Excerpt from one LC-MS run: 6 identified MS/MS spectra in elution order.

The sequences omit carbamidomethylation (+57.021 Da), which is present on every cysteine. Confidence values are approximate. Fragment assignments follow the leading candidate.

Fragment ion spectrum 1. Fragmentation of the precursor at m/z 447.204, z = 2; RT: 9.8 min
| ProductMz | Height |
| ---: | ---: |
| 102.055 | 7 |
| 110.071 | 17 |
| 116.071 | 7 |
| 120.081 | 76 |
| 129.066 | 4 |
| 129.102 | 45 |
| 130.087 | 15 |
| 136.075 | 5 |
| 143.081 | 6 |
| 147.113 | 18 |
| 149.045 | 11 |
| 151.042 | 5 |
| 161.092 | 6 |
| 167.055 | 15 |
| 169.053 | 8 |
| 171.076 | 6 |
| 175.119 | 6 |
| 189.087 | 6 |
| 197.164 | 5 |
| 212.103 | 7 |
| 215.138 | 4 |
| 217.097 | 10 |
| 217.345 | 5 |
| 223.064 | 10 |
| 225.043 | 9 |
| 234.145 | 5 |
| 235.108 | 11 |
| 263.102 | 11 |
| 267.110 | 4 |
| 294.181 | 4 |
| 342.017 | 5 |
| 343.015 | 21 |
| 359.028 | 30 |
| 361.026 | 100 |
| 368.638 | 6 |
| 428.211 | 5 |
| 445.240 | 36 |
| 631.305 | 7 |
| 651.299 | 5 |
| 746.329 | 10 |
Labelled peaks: 120.081 -> Imm-F, 129.102 -> y1-H2O, 130.087 -> y1-NH3, 147.113 -> y1, 234.145 -> y2, 235.108 -> a2, 263.102 -> b2, 428.211 -> y4-NH3, 445.240 -> y4, 631.305 -> y6, 746.329 -> y7
Peptide call: FDADPNSK, probability 99%
Calculated mass: 892.3927 Da | Matched intensity: 42% | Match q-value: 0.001

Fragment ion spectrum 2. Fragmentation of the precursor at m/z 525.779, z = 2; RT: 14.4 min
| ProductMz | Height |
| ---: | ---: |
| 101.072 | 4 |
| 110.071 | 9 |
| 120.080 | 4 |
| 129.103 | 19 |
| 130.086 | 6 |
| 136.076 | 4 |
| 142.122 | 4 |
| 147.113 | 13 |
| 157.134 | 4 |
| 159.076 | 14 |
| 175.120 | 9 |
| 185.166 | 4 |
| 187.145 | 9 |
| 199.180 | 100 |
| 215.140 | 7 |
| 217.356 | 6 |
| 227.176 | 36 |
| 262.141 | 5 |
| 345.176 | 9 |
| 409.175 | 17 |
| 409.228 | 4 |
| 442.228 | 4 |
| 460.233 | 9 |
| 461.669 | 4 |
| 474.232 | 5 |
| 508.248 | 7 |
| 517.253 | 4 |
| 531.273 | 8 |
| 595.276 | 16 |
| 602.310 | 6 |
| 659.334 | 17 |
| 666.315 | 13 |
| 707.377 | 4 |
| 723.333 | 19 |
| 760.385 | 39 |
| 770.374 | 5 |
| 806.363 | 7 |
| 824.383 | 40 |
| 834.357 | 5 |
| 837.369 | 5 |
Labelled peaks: 129.103 -> y1-H2O, 130.086 -> y1-NH3, 147.113 -> y1, 159.076 -> internal-TG, 187.145 -> internal-LT-CO, 199.180 -> a2, 215.140 -> internal-LT, 227.176 -> b2, 262.141 -> y2, 345.176 -> y3-CH4SO, 409.175 -> y3, 460.233 -> y9-H2O^2, 508.248 -> y4, 595.276 -> y5, 659.334 -> y7-CH4SO, 666.315 -> y6, 723.333 -> y7, 760.385 -> y8-CH4SO, 824.383 -> y8
Peptide call: LLTGASVM(+15.99)DK, probability 99%
Calculated mass: 1049.5427 Da | Matched intensity: 78% | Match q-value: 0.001

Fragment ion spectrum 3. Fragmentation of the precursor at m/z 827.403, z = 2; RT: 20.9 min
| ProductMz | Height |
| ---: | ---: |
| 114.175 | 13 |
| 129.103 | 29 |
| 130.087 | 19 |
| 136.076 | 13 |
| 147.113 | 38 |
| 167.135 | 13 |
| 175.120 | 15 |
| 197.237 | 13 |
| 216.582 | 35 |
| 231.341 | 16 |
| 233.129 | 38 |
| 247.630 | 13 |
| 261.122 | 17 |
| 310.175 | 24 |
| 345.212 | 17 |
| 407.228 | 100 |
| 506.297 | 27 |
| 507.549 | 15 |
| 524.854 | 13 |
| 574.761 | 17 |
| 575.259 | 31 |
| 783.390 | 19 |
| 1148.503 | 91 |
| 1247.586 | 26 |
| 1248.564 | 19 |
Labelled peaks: 129.103 -> y1-H2O, 130.087 -> y1-NH3, 136.076 -> Imm-Y, 147.113 -> y1, 233.129 -> internal-PY-CO, 261.122 -> internal-PY, 310.175 -> y2, 407.228 -> y3, 506.297 -> y4, 574.761 -> b9^2, 783.390 -> b6, 1148.503 -> b9, 1247.586 -> b10
Peptide call: RFHNIDYSDVPYK, probability 90%
Calculated mass: 1652.7947 Da | Matched intensity: 68% | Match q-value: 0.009

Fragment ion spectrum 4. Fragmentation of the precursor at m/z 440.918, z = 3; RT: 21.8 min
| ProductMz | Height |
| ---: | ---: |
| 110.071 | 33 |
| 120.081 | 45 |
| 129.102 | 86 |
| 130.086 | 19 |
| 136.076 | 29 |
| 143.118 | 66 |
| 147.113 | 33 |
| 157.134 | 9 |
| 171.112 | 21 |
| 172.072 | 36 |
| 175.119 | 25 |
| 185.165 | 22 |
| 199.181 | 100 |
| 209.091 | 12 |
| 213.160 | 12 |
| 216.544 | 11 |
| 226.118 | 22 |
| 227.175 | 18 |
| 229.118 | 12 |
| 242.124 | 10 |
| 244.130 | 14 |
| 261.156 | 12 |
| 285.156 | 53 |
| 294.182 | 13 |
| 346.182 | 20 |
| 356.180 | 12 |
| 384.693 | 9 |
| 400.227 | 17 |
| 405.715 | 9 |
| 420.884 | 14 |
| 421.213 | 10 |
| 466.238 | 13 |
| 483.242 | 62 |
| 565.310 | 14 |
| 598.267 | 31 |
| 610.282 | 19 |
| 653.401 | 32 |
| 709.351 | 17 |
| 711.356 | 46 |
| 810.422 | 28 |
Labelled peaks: 110.071 -> Imm-H, 175.119 -> y1, 199.181 -> a2, 227.175 -> b2, 242.124 -> y4^2, 285.156 -> internal-ING, 346.182 -> y3, 356.180 -> y6^2, 405.715 -> y7^2, 483.242 -> y4, 598.267 -> y5, 711.356 -> y6, 810.422 -> y7
Peptide call: LINGLVLDHGNR, probability 99%
Calculated mass: 1319.7310 Da | Matched intensity: 42% | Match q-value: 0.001

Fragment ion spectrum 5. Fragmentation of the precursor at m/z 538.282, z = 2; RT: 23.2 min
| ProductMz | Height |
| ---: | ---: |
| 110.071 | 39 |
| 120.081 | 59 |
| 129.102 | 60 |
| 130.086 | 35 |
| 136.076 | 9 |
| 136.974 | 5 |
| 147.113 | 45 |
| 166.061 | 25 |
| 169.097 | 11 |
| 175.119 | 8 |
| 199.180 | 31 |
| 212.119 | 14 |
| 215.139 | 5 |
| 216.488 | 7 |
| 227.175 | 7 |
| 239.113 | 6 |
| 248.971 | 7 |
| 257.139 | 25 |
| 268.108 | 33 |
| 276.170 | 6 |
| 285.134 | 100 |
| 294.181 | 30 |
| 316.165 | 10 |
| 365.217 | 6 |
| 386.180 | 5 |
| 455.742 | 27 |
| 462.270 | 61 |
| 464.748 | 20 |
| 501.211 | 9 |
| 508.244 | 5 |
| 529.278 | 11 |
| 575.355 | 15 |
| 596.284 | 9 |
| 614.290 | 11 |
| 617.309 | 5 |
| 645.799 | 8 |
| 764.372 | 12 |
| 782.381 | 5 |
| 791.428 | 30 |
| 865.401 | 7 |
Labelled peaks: 110.071 -> Imm-H, 120.081 -> Imm-F, 129.102 -> y1-H2O, 130.086 -> y1-NH3, 147.113 -> y1, 169.097 -> internal-PA, 239.113 -> internal-HT, 257.139 -> a2, 276.170 -> y2-H2O, 285.134 -> b2, 294.181 -> y2, 316.165 -> internal-PAF, 365.217 -> y3, 386.180 -> b3, 455.742 -> y8-H2O^2, 462.270 -> y4, 464.748 -> y8^2, 501.211 -> b4, 529.278 -> p-H2O^2, 575.355 -> y5, 596.284 -> b5-H2O, 614.290 -> b5, 764.372 -> b7-H2O, 782.381 -> b7, 791.428 -> y7
Peptide call: FHTDIPAFK, probability 99%
Calculated mass: 1074.5498 Da | Matched intensity: 79% | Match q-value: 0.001

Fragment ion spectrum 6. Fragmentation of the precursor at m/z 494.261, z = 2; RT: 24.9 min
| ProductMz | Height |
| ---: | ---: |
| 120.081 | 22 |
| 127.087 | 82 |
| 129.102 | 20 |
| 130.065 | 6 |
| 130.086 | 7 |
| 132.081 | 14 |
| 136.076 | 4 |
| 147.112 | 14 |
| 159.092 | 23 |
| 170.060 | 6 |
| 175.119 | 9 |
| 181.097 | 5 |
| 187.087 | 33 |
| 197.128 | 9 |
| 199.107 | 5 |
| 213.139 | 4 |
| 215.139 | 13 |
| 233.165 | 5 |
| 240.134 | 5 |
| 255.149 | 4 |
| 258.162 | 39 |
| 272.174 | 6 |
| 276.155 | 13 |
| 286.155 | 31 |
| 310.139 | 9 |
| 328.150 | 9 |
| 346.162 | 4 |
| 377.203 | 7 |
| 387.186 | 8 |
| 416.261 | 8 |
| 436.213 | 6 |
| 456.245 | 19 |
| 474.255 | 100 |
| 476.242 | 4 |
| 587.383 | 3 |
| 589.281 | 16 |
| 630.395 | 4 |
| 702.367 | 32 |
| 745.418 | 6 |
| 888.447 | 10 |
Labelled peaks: 129.102 -> y1-H2O, 130.086 -> y1-NH3, 147.112 -> y1, 159.092 -> Imm-W, 181.097 -> internal-PT-H2O, 199.107 -> internal-PT, 258.162 -> a2, 276.155 -> y2, 286.155 -> b2, 310.139 -> internal-PTE-H2O, 328.150 -> internal-PTE, 377.203 -> y3, 436.213 -> y7-NH3^2, 456.245 -> y4-H2O, 474.255 -> y4, 589.281 -> y5, 702.367 -> y6, 888.447 -> y7
Peptide call: VWLDPTEK, probability 99%
Calculated mass: 986.5073 Da | Matched intensity: 59% | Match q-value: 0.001

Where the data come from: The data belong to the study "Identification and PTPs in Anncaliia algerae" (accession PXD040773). Species of origin: Anncaliia algerae. Conditions of this sample: material: purified polar tubes from germinated spores; extract: 2.5% SDS extract. The proteins were cleaved with trypsin. Peptides were fragmented with HCD and the spectra were recorded on Q Exactive HF.